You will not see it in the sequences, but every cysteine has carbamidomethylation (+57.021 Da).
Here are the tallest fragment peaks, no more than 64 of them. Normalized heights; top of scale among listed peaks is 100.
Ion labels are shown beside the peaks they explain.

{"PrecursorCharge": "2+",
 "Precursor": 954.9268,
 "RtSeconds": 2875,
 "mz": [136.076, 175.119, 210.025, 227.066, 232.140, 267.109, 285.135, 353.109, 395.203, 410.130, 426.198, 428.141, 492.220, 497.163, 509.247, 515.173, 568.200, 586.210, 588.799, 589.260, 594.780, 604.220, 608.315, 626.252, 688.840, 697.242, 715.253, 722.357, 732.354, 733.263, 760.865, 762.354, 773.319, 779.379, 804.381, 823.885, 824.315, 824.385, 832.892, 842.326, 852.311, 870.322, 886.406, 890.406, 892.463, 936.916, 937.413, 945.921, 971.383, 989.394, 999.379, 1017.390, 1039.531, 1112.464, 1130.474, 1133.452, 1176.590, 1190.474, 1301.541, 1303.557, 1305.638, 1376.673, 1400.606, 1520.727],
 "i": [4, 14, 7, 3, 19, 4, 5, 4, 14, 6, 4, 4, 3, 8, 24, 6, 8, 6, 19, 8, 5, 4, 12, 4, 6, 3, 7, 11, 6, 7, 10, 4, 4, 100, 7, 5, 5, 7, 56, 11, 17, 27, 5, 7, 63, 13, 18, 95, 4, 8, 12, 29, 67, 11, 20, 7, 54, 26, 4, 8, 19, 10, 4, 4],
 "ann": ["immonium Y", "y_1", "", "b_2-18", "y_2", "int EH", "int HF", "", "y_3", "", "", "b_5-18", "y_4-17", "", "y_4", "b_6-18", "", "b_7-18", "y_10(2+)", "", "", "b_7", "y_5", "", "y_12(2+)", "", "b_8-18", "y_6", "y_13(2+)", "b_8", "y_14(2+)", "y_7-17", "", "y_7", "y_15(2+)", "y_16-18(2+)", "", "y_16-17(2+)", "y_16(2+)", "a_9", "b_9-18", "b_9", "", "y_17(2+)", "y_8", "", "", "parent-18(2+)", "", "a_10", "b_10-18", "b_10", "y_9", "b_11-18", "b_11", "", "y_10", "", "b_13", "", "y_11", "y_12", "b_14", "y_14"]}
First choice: EDGSGSAEHFIGNVNYGR
Posterior probability: 0.99
Modifications: none; Theoretical neutral mass: 1907.8398 Da; Mass error: -0.4 ppm; Intensity explained: 85%; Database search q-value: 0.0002; From protein: Alpha-glucosidase (PLOB_00004535, A0ABN8N9R5); Position in protein: 422-439

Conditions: The sample was taken from Porites lobata. Sample details: material: coral fragment; extract: host S9 post-mitochondrial protein fraction, tryptic digest. Peptides were generated by digestion with trypsin. Precursors were fragmented using HCD; instrument: Q Exactive.